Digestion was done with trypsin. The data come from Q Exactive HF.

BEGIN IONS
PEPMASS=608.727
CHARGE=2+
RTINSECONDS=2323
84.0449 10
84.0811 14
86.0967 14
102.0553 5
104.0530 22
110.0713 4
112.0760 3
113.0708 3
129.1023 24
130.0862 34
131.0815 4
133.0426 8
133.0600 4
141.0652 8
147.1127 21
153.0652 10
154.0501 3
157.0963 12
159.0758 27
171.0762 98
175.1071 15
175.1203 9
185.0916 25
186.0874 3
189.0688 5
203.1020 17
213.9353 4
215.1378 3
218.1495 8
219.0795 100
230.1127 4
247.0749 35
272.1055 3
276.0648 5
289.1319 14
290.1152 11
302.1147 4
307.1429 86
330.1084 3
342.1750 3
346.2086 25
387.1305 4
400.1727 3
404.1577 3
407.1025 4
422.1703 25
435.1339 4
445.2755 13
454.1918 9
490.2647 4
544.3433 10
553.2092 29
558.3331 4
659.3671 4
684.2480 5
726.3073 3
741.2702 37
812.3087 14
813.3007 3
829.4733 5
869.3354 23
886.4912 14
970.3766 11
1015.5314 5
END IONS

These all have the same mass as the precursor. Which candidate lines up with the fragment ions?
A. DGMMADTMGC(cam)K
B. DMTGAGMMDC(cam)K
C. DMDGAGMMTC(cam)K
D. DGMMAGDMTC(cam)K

Option: B; peptide: DMTGAGMMDC(cam)K.

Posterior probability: 99%
Fragment annotation: {"immonium K-17": 84.0811, "immonium M": 104.0530, "y1-18": 129.1023, "y1-17": 130.0862, "internal TG-28": 131.0815, "immonium C(cam)": 133.0426, "internal TG-18": 141.0652, "y1": 147.1127, "internal TG": 159.0758, "internal GAG": 186.0874, "internal GM": 189.0688, "a2": 219.0795, "internal TGA": 230.1127, "b2": 247.0749, "internal DC(cam)": 276.0648, "y2-18": 289.1319, "y2-17": 290.1152, "y2": 307.1429, "b3-18": 330.1084, "b4-18": 387.1305, "y3-18": 404.1577, "internal MDC(cam)": 407.1025, "y3": 422.1703, "internal GMMD": 435.1339, "y4": 553.2092, "y5": 684.2480, "y6": 741.2702, "y7": 812.3087, "y8": 869.3354, "y9": 970.3766}